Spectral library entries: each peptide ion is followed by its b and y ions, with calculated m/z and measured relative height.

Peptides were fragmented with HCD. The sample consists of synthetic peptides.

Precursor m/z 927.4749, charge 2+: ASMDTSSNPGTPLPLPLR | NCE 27
159.08 [2] = b2 | 175.12 [4] = y1 | 385.26 [29] = y3 | 405.14 [6] = b4 | 498.34 [3] = y4 |
506.19 [8] = b5 | 530.83 [2] = y10++ | 593.22 [3] = b6 | 595.39 [28] = y5 | 680.26 [2] = b7 |
708.48 [1] = y6 | 794.30 [9] = b8 | 805.53 [53] = y7 | 891.35 [1] = b9 | 906.58 [6] = y8 |
948.37 [2] = b10 | 963.60 [12] = y9 | 1049.42 [6] = b11 | 1060.65 [100] = y10 | 1174.69 [16] = y11 |
1261.73 [16] = y12 | 1348.76 [14] = y13 | 1449.81 [6] = y14 | 1469.69 [2] = b15 | 1564.83 [4] = y15

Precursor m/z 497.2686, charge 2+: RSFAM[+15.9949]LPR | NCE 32
175.12 [100] = y1 | 244.14 [11] = b2 | 272.17 [52] = y2 | 305.14 [32] = b5++ | 385.26 [27] = y3 |
391.21 [9] = b3 | 410.21 [3] = b7++ | 462.25 [38] = b4 | 532.29 [7] = y4 | 603.33 [12] = y5 |
609.28 [54] = b5 | 722.37 [83] = b6 | 750.40 [19] = y6 | 819.42 [15] = b7 | 837.43 [64] = y7

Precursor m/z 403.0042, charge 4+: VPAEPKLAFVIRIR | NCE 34
175.12 [11] = y1 | 197.13 [2] = b2 | 268.17 [1] = b3 | 279.20 [1] = y4++ | 288.20 [2] = y2 |
328.73 [2] = y5++ | 372.59 [1] = y9+++ | 397.21 [1] = b4 | 402.27 [11] = y6++ | 404.94 [26] = y10+++ |
437.78 [35] = y7++ | 444.30 [1] = y3 | 447.95 [1] = y11+++ | 471.63 [5] = y12+++ | 494.33 [48] = y8++ |
503.98 [22] = y13+++ | 557.39 [3] = y4 | 558.37 [25] = y9++ | 606.90 [100] = y10++ | 656.46 [3] = y5 |
671.42 [17] = y11++ | 706.94 [28] = y12++ | 803.53 [3] = y6 | 874.56 [4] = y7 | 987.65 [3] = y8 |
1115.74 [1] = y9 | 1212.79 [1] = y10

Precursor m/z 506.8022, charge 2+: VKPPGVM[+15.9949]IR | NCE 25
175.12 [1] = y1 | 228.17 [6] = b2 | 325.22 [1] = b3 | 344.69 [2] = y6++ | 363.20 [1] = b7++ |
393.22 [100] = y7++ | 457.27 [2] = y8++ | 479.30 [1] = b5 | 591.33 [1] = y5 | 688.38 [4] = y6 |
785.43 [23] = y7

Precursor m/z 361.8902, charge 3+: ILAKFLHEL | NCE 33
132.10 [11] = y1 | 227.18 [5] = b2 | 298.21 [1] = b3 | 393.73 [12] = y6++ | 398.20 [100] = y3 |
426.31 [1] = b4 | 429.25 [10] = y7++ | 485.79 [2] = y8++ | 511.29 [15] = y4 | 573.38 [4] = b5 |
658.36 [27] = y5 | 786.45 [16] = y6 | 857.49 [9] = y7

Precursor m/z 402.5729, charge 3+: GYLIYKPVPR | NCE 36
175.12 [10] = y1 | 221.09 [10] = b2 | 234.65 [2] = y4++ | 272.17 [22] = y2 | 298.70 [4] = y5++ |
334.18 [2] = b3 | 371.24 [3] = y3 | 380.23 [1] = y6++ | 436.77 [1] = y7++ | 468.29 [100] = y4 |
493.31 [1] = y8++ | 596.39 [18] = y5 | 759.45 [28] = y6 | 872.54 [2] = y7

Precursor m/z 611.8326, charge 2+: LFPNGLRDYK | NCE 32
147.11 [15] = y1 | 261.16 [9] = b2 | 310.18 [28] = y2 | 433.23 [2] = y7++ | 481.76 [100] = y8++ |
555.29 [14] = y9++ | 751.41 [11] = y6 | 865.45 [15] = y7 | 913.49 [9] = b8 | 962.51 [73] = y8 |
1076.55 [3] = b9

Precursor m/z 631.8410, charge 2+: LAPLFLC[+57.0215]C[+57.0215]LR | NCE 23
175.12 [1] = y1 | 185.13 [3] = b2 | 282.18 [1] = b3 | 288.20 [1] = y2 | 395.27 [1] = b4 |
434.71 [1] = y6++ | 448.23 [1] = y3 | 491.25 [1] = y7++ | 539.78 [100] = y8++ | 542.33 [2] = b5 |
575.30 [4] = y9++ | 608.26 [4] = y4 | 655.42 [1] = b6 | 721.35 [4] = y5 | 815.45 [1] = b7 |
868.42 [6] = y6 | 975.48 [1] = b8 | 981.50 [1] = y7 | 1078.55 [5] = y8 | 1088.56 [1] = b9 |
1149.59 [1] = y9

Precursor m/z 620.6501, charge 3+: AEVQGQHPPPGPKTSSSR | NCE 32
175.12 [4] = y1 | 201.09 [44] = b2 | 300.16 [8] = b3 | 436.22 [3] = y4 | 458.75 [12] = y9++ |
507.27 [35] = y10++ | 521.26 [7] = b10++ | 537.26 [8] = y5 | 555.80 [100] = y11++ | 613.29 [4] = b6 |
624.33 [16] = y12++ | 716.87 [36] = y14++ | 750.35 [9] = b7 | 780.90 [22] = y15++ | 819.43 [5] = y8 |
830.43 [32] = y16++ | 847.41 [4] = b8 | 916.48 [15] = y9 | 1013.54 [11] = y10 | 1110.59 [34] = y11

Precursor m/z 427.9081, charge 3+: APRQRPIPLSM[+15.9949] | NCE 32
166.05 [53] = y1 | 169.10 [1] = b2 | 253.09 [24] = y2 | 305.18 [7] = b5++ | 325.20 [1] = b3 |
353.71 [2] = b6++ | 410.25 [74] = b7++ | 458.78 [27] = b8++ | 463.22 [2] = y4 | 515.32 [100] = b9++ |
558.84 [41] = b10++ | 609.36 [3] = b5 | 706.41 [1] = b6 | 819.49 [1] = b7 | 916.55 [4] = b8

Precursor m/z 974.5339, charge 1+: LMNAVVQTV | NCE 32
118.09 [5] = y1 | 219.13 [7] = y2 | 245.13 [19] = b2 | 347.19 [6] = y3 | 359.17 [61] = b3 |
430.21 [100] = b4 | 446.26 [2] = y4 | 529.28 [53] = b5 | 628.35 [11] = b6 | 756.41 [3] = b7

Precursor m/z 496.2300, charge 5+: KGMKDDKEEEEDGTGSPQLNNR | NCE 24
175.12 [3] = y1 | 258.65 [10] = y4++ | 289.16 [7] = y2 | 371.20 [87] = y6++ | 403.20 [65] = y3 |
414.72 [4] = y7++ | 440.53 [4] = b11+++ | 466.73 [2] = b8++ | 478.87 [6] = b12+++ | 497.88 [2] = b13+++ |
516.29 [100] = y4 | 531.56 [6] = b14+++ | 550.57 [12] = b15+++ | 560.29 [3] = b5 | 579.58 [31] = b16+++ |
595.77 [4] = b10++ | 611.93 [8] = b17+++ | 644.35 [20] = y5 | 654.62 [3] = b18+++ | 660.29 [5] = b11++ |
717.81 [5] = b12++ | 741.40 [9] = y6 | 746.32 [12] = b13++ | 796.84 [8] = b14++ | 825.35 [47] = b15++ |
868.87 [34] = b16++ | 981.42 [2] = b18++